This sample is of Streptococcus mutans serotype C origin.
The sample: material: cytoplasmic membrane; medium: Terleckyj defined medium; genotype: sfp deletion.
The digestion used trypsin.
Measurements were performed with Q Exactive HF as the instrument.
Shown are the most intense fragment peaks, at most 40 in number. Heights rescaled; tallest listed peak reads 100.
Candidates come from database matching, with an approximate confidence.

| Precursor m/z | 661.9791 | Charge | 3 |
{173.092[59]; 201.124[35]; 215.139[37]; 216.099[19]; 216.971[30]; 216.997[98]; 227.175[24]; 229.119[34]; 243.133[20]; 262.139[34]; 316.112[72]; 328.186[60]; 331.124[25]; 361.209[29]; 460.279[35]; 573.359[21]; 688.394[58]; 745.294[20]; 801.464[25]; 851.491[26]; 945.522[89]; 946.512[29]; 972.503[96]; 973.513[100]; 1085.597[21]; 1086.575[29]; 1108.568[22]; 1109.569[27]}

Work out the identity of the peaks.
262.139 -> y2 +DK; 361.209 -> y3 +V; 460.279 -> y4 +V; 573.359 -> y5 +L; 688.394 -> y6 +D; 801.464 -> y7 +I; 945.522 -> y9 +GS; 1108.568 -> y10 +Y; 316.112 -> b3 +AED; 745.294 -> b7; 173.092 -> a2; 328.186 -> internal DLV; 331.124 -> internal SQD; 1109.569 -> y10 isotope

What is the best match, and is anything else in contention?
AEDVSQDMYGSIDLVVDK, probability 0.99

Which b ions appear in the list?
b3 and b7.

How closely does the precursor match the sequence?
The calculated m/z comes out at 661.9787, for an error of +0.6 ppm.

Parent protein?
Ribosome hibernation promoting factor (raiA, A0AAX1K1E3), residues 67 to 84.

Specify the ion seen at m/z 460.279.
That peak, m/z 460.279, is y4: the last 4 residues (VVDK), charge 1+.